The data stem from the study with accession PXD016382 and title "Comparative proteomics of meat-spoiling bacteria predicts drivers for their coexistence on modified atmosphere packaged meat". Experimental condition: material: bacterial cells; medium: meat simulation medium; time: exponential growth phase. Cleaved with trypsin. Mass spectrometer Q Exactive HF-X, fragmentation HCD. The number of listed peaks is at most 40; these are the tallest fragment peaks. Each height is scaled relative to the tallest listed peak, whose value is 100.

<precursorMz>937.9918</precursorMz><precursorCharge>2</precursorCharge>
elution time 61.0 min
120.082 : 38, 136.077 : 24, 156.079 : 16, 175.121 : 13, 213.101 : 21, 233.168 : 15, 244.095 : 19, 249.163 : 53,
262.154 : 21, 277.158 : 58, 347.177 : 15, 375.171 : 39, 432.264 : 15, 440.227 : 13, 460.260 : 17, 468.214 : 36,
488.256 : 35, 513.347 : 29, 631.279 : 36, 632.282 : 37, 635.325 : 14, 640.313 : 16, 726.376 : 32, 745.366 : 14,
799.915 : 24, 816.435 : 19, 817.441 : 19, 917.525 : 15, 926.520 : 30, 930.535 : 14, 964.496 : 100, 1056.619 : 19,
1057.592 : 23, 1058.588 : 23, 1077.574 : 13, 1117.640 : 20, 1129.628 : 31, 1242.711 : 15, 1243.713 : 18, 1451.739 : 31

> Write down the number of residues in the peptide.
A total of 17 residues.

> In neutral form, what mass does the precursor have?
The calculation (m/z − 1.00728) × 2 returns 1873.969 Da.

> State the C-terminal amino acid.
The residue is histidine (H).

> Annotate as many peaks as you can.
156.079 [y1 +H] | 213.101 [y2 +G] | 440.227 [y4 +NI] | 640.313 [y6 +AE] | 964.496 [y9 +PNI] | 1077.574 [y10 +I] | 1451.739 [y14] | 726.376 [y14^2] | 799.915 [y15^2 +F] | 277.158 [b2 +YI] | 635.325 [b6] | 249.163 [a2] | 244.095 [int. EN] | 375.171 [int. PGGY] | 488.256 [int. YIPN] | 120.082 [imm F] | 136.077 [imm Y]

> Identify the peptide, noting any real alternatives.
YIFPGGYIPNIAENIGH (0.99)

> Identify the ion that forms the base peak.
Identity of m/z 964.496: y9 - the last 9 residues (PNIAENIGH), charge 1+.

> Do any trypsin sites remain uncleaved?
There are none.